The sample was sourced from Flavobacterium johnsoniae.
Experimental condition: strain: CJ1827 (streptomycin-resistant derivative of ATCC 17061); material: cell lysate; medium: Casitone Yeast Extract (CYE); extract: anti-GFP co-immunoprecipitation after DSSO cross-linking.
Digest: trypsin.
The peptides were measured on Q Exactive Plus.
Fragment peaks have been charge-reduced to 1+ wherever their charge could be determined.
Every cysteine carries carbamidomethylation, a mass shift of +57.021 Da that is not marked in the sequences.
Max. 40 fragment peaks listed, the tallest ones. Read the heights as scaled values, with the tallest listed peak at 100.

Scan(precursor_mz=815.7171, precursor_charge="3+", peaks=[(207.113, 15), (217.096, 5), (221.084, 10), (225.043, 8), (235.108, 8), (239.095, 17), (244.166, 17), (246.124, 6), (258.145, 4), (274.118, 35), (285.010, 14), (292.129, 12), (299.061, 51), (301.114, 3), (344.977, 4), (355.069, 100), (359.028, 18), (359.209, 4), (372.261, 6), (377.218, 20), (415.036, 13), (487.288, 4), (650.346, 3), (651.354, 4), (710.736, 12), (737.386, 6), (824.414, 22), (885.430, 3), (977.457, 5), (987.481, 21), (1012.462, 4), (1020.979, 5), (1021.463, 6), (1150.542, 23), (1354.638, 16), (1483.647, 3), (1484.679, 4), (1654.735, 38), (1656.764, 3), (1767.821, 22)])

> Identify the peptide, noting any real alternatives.
- FSGISWLGNEGFYYSSYDKPK | 0.99

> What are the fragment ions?
1654.735  y14
274.118  b3-H2O
1150.542  y9
1767.821  y15
824.414  y7
987.481  y8
244.166  y2
1354.638  y11
207.113  a2
292.129  b3
235.108  b2
372.261  y3
737.386  y6
217.096  b2-H2O
977.457  y16++
1020.979  y17++
258.145  internal-SGI
1012.462  y17-NH3++
487.288  y4
301.114  internal-GNE
650.346  y5

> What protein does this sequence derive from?
prolyl oligopeptidase (BKM63_07525, A0A1J7BVL0), residues 187 to 207.

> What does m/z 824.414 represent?
The peak at m/z 824.414 is assigned to y7, which represents the last 7 residues (SSYDKPK), charge 1+.

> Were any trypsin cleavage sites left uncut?
No site was missed.